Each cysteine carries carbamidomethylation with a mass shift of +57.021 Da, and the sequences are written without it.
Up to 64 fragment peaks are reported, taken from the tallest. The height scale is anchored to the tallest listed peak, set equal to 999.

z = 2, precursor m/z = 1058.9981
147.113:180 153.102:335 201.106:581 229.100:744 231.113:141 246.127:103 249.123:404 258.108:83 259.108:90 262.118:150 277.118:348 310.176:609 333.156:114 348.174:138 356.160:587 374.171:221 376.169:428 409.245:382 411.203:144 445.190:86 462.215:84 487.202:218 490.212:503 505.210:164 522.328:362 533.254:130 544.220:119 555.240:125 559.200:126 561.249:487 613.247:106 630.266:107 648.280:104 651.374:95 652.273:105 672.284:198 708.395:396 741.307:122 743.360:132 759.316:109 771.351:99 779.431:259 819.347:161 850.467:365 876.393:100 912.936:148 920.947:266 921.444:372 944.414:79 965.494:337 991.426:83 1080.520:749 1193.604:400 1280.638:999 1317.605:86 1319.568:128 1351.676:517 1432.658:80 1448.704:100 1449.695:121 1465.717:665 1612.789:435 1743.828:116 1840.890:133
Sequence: EFPMFNASIDDAAGELVYK (prob. 50%); EFPMFNASIDDAAGEIVYK (prob. 50%)
I/L variants: identical fragment masses.
Precursor neutral mass: 2115.982 Da
Fragment ions for the first candidate: 147.113 is y1 +K; 310.176 is y2 +Y; 409.245 is y3 +V; 522.328 is y4 +L; 651.374 is y5 +E; 708.395 is y6 +G; 779.431 is y7 +A; 850.467 is y8 +A; 965.494 is y9 +D; 1080.520 is y10 +D; 1193.604 is y11 +I; 1280.638 is y12 +S; 1351.676 is y13 +A; 1465.717 is y14 +N; 1612.789 is y15 +F; 1743.828 is y16 +M; 1840.890 is y17 +P; 920.947 is y17^2; 277.118 is b2 +EF; 374.171 is b3 +P; 505.210 is b4 +M; 1448.704 is y14-NH3; 259.108 is b2-H2O; 356.160 is b3-H2O; 487.202 is b4-H2O; 819.347 is b7-H2O; 249.123 is a2; 201.106 is PM-CO internal; 229.100 is PM internal; 258.108 is DAA internal; 262.118 is FN internal; 333.156 is FNA internal; 376.169 is FPM internal; 490.212 is PMFN internal; 561.249 is PMFNA internal; 648.280 is PMFNAS internal; 921.444 is y17^2 iso1

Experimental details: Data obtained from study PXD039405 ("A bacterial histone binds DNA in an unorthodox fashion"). Recorded for this sample: organism: Bdellovibrio bacteriovorus; material: cells; extract: whole cell extract; method: Q Exactive, HCD, 120 min gradient. Proteins were digested with trypsin. The technique used to fragment the peptides was HCD.